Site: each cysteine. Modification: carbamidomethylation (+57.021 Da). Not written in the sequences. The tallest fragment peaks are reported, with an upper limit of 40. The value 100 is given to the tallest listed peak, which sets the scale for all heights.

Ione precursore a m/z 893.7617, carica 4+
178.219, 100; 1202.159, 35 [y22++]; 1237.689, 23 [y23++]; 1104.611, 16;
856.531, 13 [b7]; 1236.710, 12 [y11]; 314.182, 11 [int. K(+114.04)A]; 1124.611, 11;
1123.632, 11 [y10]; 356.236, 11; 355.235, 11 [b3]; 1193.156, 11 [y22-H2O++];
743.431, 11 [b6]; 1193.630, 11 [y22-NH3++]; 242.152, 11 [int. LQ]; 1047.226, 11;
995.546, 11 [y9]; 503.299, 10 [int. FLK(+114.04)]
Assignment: LLQQLFLK(+114.04)APVNTAELTDLLIQQNHIGSVIK
Reliability: 90%
Formula: C162H271N43O47
Monoisotopic mass: 3571.0138 Da
Mass error: +1.1 ppm
Intensity explained: 55%
Bond coverage: 8 of 30
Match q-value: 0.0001

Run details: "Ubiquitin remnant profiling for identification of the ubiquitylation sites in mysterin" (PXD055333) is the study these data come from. Taxonomy: Homo sapiens. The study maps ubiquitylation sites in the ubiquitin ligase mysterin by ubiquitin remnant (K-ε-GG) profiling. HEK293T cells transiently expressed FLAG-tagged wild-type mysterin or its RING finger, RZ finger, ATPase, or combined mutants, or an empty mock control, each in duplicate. The sample: strain: HEK293T; material: cells; genotype: mysterin RZ finger mutant (H4509A) overexpression; extract: K-ε-GG ubiquitin remnant peptide enrichment. Proteins were cut into peptides with trypsin. The instrument in this experiment was Orbitrap Fusion Lumos; ions were fragmented by HCD.